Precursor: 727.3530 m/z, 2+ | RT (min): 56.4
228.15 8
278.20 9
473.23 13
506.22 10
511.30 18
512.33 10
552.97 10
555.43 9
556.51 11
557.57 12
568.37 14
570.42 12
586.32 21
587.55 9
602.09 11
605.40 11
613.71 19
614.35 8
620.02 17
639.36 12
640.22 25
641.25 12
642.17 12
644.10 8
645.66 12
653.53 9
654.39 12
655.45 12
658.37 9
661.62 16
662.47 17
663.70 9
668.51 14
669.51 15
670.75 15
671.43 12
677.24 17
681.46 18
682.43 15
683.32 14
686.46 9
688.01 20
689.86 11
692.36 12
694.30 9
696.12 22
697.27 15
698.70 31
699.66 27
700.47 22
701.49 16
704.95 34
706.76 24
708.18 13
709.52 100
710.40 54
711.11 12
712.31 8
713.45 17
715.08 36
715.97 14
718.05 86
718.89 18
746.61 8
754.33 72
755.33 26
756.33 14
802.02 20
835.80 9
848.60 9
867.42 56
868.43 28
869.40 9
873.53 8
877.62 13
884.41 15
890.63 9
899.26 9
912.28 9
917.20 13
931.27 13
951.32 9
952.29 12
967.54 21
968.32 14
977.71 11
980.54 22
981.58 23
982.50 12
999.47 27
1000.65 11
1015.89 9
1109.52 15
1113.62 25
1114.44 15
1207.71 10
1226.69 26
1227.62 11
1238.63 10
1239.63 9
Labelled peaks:
278.20 y2+
506.22 y4+
669.51 y5+
884.41 y7+
999.47 y8+
1113.62 y9+
1226.69 y10+
228.15 b2+
570.42 b5+
718.05 precursor-H2O++
1000.65 y8+ isotope
1114.44 y9+ isotope
1227.62 y10+ isotope
Proposed sequence: LNLNDNTYDIMK
How sure: almost certain, 99%
Elemental formula: C62H100N16O22S | Monoisotopic mass: 1452.6919 Da | Precursor error: -0.3 ppm | Organism: Clostridioides difficile | Observed mass: 1452.691 Da

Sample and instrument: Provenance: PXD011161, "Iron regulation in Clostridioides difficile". Organism(s): Clostridioides difficile 050-P50-2011. The sample: material: cells (cytoplasmic proteome); genotype: wild type; treatment: low iron; dose: 0.2 µM iron; time: exponential growth phase; medium: Clostridium difficile minimal medium (CDMM). Proteins were subjected to digestion with trypsin. For these measurements the instrument was LTQ Orbitrap Elite and fragmentation was done by CID. Fragment masses are of low resolution, good to about 0.5 m/z.